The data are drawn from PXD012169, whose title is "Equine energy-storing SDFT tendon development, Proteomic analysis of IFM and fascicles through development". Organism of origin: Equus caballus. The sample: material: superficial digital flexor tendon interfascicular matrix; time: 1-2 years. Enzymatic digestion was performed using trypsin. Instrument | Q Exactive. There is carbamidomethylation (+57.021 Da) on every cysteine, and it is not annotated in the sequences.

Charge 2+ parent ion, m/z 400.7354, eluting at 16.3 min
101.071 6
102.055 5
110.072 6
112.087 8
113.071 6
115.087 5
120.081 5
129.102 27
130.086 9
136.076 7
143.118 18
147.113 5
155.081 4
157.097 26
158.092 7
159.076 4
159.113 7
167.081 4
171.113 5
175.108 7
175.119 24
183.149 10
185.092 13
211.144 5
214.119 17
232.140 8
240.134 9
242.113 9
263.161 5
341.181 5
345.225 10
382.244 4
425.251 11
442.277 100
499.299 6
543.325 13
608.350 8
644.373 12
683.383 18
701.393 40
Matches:
1) VGTTAVPR, 0.99
Mods: none; Calculated monoisotopic mass: 799.4552 Da; Precursor error: +1.3 ppm; Matched intensity: 67%; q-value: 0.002; From protein: Serine/threonine-protein phosphatase with EF-hands (PPEF1, A0A9L0S9S7); Organism: Equus caballus; Neutral mass: 799.456 Da
Peak identities:
101.071 6 ?
102.055 5 ?
110.072 6 ?
112.087 8 R-NH3 immonium
113.071 6 ?
115.087 5 ?
120.081 5 ?
129.102 27 a(2)+
130.086 9 ?
136.076 7 ?
143.118 18 int(AV-CO)
147.113 5 ?
155.081 4 ?
157.097 26 b(2)+
158.092 7 y(1)-NH3+
159.076 4 int(GT)
159.113 7 ?
167.081 4 ?
171.113 5 int(AV)
175.108 7 ?
175.119 24 y(1)+
183.149 10 ?
185.092 13 ?
211.144 5 ?
214.119 17 ?
232.140 8 ?
240.134 9 b(3)-H2O+
242.113 9 ?
263.161 5 y(5)-H2O++
341.181 5 b(4)-H2O+
345.225 10 ?
382.244 4 ?
425.251 11 y(4)-NH3+
442.277 100 y(4)+
499.299 6 ?
543.325 13 y(5)+
608.350 8 ?
644.373 12 y(6)+
683.383 18 y(7)-H2O+
701.393 40 y(7)+